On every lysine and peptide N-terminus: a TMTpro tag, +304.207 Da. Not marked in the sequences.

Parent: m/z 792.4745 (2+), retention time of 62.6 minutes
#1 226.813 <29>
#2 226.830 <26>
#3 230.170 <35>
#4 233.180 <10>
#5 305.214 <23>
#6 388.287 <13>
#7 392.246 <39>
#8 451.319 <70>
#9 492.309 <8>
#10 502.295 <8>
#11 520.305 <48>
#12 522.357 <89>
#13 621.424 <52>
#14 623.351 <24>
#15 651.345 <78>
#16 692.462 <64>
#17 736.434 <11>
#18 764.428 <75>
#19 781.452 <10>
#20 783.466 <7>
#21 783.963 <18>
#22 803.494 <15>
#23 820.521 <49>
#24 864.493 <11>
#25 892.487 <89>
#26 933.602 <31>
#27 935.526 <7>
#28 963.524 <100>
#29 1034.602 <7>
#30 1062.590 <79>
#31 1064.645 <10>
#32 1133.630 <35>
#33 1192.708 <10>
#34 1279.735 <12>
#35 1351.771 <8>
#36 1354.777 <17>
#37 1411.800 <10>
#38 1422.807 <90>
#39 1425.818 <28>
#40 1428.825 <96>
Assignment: SQMLQAVAK, confident, 99%
Modifications: only the fixed ones
Error: -1.1 ppm
Matched intensity: 73%
Protein match: Probable GTP-binding protein EngB (engB, Q6MPP2)
Order not shown by the fragments: none
Assignments: 963.52 is b6; 522.36 is y2; 892.49 is b5; 1062.59 is b7; 651.35 is b3; 764.43 is b4; 451.32 is y1; 692.46 is y4; 621.42 is y3; 820.52 is y5; 520.31 is b2; 392.25 is b1; 1133.63 is b8; 933.60 is y6; 623.35 is a3; 305.21 is intact tag; 783.96 is precursor-NH3 2+; 803.49 is y5-NH3; 864.49 is a5; 736.43 is a4; 1064.65 is y7; 1192.71 is y8; 492.31 is a2; 502.30 is b2-H2O; 783.47 is precursor-H2O 2+; 1034.60 is a7; 935.53 is a6

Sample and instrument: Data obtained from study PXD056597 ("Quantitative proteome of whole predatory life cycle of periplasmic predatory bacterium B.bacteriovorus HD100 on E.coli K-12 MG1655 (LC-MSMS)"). This one is from Bdellovibrio bacteriovorus HD100. Sample conditions: strain: HD100 and K-12 MG1655; material: cell pellet; genotype: wild type; medium: Ca/HEPES buffer. For digestion, trypsin was used. Run on Orbitrap Fusion Lumos.